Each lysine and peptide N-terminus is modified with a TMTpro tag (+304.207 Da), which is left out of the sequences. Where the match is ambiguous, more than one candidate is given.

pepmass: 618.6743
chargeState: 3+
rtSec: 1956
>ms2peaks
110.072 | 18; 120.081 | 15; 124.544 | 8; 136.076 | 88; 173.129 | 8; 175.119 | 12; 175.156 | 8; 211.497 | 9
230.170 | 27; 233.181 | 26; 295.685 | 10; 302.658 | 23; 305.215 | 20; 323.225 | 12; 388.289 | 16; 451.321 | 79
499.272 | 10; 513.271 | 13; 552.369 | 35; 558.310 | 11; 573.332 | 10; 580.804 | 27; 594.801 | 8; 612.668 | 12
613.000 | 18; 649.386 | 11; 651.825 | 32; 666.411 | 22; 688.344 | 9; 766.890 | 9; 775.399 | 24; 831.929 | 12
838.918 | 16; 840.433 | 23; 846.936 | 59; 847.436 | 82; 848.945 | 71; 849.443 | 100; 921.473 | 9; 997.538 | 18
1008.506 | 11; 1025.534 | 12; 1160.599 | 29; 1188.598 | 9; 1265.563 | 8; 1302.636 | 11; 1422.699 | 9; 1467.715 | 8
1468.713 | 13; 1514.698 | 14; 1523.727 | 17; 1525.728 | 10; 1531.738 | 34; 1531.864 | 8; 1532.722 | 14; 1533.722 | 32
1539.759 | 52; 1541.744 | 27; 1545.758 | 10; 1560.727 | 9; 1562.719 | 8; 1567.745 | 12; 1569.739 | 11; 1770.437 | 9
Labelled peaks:
- 120.081: imm F
- 136.076: imm Y
- 295.685: b2++
- 305.215: cleaved tag
- 451.321: y1
- 513.271: b7++
- 552.369: y2
- 573.332: b2-NH3
- 594.801: b8++
- 612.668: p-H2O+++
- 613.000: p-NH3+++
- 649.386: y3-NH3
- 651.825: b9++
- 666.411: y3
- 688.344: y10-H2O++
- 921.473: b6-NH3
- 997.538: a7
- 1008.506: b7-NH3
- 1025.534: b7
- 1160.599: a8
- 1188.598: b8
- 1302.636: b9
Possible identities:
1. REFSGGSYNTK - very strong
Formula: C69[13C]14H130N18[15N]4O25
Calculated monoisotopic mass: 1852.9929 Da
Precursor mass error: +4.4 ppm
Explained intensity: 34%
Source protein: Serine/threonine-protein kinase MRCK alpha (Cdc42bpa, Q3UU96)
Observed mass: 1853.001 Da

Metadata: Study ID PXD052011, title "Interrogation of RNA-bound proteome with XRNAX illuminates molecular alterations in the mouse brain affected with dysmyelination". Source organism: Mus musculus. Recorded for this sample: material: whole brain. Cleavage enzyme: trypsin. The spectra come from Q Exactive HF-X, and fragmentation was by HCD.